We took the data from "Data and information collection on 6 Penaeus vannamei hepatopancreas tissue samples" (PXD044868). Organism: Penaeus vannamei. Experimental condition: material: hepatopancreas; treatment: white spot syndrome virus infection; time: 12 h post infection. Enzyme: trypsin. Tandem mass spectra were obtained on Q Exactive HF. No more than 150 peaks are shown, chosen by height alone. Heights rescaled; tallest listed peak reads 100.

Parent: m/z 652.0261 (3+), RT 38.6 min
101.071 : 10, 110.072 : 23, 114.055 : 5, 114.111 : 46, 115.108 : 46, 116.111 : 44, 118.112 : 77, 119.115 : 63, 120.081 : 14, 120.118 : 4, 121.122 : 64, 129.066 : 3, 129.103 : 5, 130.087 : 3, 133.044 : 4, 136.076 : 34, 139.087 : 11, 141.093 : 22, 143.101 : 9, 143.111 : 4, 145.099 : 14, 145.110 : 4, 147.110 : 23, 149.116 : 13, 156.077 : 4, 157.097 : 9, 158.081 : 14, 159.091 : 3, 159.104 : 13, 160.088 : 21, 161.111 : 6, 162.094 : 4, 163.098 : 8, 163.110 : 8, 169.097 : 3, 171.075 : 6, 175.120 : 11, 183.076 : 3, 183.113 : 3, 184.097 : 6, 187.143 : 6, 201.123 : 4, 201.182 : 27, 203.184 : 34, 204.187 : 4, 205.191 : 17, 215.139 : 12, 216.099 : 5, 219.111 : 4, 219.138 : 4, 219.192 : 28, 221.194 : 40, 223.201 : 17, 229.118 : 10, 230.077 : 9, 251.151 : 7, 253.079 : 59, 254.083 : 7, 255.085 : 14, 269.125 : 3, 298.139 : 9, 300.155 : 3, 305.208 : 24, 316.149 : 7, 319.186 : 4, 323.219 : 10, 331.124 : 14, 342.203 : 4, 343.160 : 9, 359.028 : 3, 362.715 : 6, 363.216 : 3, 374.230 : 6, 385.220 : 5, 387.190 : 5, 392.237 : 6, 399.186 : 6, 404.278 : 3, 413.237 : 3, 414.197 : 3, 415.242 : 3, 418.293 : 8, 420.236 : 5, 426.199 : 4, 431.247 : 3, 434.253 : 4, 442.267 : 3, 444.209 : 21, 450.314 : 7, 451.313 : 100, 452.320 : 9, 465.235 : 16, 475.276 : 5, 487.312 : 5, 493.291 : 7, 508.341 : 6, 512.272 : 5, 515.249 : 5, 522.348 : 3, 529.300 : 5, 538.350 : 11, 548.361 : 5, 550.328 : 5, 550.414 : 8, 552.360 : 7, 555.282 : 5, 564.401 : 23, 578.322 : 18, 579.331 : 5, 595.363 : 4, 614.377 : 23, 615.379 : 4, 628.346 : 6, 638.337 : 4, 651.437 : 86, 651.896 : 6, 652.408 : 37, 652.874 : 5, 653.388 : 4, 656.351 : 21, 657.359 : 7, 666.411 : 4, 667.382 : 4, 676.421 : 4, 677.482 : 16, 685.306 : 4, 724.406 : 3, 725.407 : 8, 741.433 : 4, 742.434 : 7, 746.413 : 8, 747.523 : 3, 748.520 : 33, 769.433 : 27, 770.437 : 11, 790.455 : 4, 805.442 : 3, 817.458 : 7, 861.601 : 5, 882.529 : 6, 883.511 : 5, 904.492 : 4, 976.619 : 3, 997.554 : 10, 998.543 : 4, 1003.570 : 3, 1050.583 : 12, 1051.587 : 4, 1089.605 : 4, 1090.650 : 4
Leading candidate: [iTRAQ8plex]-STYLLDSGAQYK[iTRAQ8plex]
Est. probability: 0.99
PTMs: an iTRAQ 8-plex tag on the N-terminus and an iTRAQ 8-plex tag on K12
Molecular formula: C74[13C]14H140N20[15N]2O27
Precursor mass error: -5.3 ppm
Share of listed intensity explained: 38%
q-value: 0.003
Protein: Xaa-Pro aminopeptidase 2 (C7M84_012074, A0A423UA16)
Location: 341-352
Precursor neutral mass: 1953.056 Da
Peptide ends: one end was not made by the enzyme
Order taken from the database: S7-A9
Fragment assignments:
| m/z | ion |
|---|---|
| 451.313 | y1 |
| 614.377 | y2 |
| 742.434 | y3 |
| 392.237 | b1 |
| 493.291 | b2 |
| 656.351 | b3 |
| 769.433 | b4 |
| 882.529 | b5 |
| 997.554 | b6 |
| 725.407 | y3-17 |
| 475.276 | b2-18 |
| 638.337 | b3-18 |
| 628.346 | a3 |
| 298.139 | int LDS-18 |
| 316.149 | int LDS |
| 331.124 | int DSGA |
| 342.203 | int LLD |
| 101.071 | immonium Q |
| 136.076 | immonium Y |
| 305.208 | cleaved tag |
| 114.111 | reporter ion |
| 115.108 | reporter ion |
| 116.111 | reporter ion |
| 118.112 | reporter ion |
| 119.115 | reporter ion |
| 120.118 | reporter ion |
| 121.122 | reporter ion |
| 452.320 | y1 iso1 |
| 615.379 | y2 iso1 |
| 657.359 | b3 iso1 |
| 770.437 | b4 iso1 |